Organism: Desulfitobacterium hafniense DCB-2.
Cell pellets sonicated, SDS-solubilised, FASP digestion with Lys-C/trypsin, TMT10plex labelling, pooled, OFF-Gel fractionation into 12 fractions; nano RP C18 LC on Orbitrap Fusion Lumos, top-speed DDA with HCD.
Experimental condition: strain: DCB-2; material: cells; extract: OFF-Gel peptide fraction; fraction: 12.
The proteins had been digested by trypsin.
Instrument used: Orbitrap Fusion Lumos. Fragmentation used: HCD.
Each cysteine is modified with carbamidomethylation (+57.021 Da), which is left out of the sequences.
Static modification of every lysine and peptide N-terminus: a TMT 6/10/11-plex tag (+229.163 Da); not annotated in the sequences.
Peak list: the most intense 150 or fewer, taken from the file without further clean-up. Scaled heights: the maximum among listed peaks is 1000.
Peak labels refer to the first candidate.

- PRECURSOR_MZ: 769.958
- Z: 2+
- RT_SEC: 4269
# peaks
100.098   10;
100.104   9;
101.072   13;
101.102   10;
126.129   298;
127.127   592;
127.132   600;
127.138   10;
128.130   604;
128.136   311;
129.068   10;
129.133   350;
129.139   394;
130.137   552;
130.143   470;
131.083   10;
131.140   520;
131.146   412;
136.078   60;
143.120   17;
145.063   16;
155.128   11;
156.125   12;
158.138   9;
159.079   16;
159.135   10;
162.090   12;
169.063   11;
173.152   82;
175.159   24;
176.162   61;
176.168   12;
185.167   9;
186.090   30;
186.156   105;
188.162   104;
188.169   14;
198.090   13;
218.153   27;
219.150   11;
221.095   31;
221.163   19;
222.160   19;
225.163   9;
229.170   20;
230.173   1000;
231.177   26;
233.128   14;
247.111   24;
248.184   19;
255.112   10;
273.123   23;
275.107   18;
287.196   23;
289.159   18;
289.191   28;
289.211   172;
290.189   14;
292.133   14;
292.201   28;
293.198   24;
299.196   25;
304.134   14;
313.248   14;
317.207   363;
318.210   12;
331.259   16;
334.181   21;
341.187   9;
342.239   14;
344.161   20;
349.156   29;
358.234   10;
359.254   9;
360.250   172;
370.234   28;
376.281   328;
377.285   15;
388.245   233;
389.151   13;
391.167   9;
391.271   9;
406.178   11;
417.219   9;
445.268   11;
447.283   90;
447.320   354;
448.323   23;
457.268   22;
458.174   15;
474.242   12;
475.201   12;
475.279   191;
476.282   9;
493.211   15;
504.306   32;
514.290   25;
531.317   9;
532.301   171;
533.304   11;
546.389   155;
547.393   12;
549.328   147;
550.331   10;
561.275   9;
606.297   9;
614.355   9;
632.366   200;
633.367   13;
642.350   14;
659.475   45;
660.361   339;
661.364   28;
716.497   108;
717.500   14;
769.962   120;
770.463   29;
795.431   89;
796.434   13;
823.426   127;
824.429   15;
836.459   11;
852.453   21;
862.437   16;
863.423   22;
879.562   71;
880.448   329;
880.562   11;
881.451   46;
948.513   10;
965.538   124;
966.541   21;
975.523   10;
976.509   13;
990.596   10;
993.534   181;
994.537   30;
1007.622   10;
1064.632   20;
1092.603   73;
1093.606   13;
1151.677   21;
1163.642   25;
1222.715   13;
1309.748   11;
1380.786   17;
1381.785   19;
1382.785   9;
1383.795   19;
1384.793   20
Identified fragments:
230.173  whole tag
128.130  reporter ion
127.132  reporter ion
127.127  reporter ion
130.137  reporter ion
131.140  reporter ion
130.143  reporter ion
131.146  reporter ion
129.139  reporter ion
317.207  b1
447.320  y2
129.133  reporter ion
660.361  b5
880.448  b7
376.281  y1
128.136  reporter ion
126.129  reporter ion
388.245  b2
632.366  a5
475.279  b3
993.534  b8
289.211  a1
360.250  a2
532.301  b4
546.389  y3
823.426  b6
965.538  a8
769.962  prec^2
716.497  y5
447.283  a3
795.431  a6
1092.603  b9
879.562  y6
136.078  imm. Y
881.451  b7 isotope
659.475  y4
504.306  a4
221.095  int. YG
186.090  int. GQ
994.537  b8 isotope
770.463  prec^2 isotope
349.156  int. GQY
661.364  b5 isotope
370.234  b2-18
231.177  whole tag isotope
1163.642  b10
514.290  b4-18
448.323  y2 isotope
273.123  int. SGQ
863.423  b7-17
457.268  b3-18
852.453  a7
966.541  a8 isotope
334.181  int. YGL
1151.677  y9
344.161  int. ASGQ
145.063  int. SG
159.079  int. AS
862.437  b7-18
824.429  b6 isotope
377.285  y1 isotope
292.133  int. QY
717.500  y5 isotope
642.350  b5-18
633.367  a5 isotope
101.072  imm. Q
1222.715  y10
976.509  b8-17
1093.606  b9 isotope
796.434  a6 isotope
547.393  y3 isotope
318.210  b1 isotope
533.304  b4 isotope
406.178  int. GQYG
880.562  y6 isotope
255.112  int. SGQ-18
127.138  reporter ion
975.523  b8-18
1007.622  y7
131.083  int. AS-28
990.596  y7-17
476.282  b3 isotope
359.254  y1-17
Best candidate: SASGQYGLVAK, probability 0.99
Formula: C63[13C]8H117N15[15N]2O20
Theoretical neutral mass: 1537.8870 Da
Matched intensity: 89%
Source protein: Major membrane immunogen, membrane-anchored lipoprotein (Dhaf_1503, B8FP30)
Position in protein: 92-102
Protein's organism: Desulfitobacterium hafniense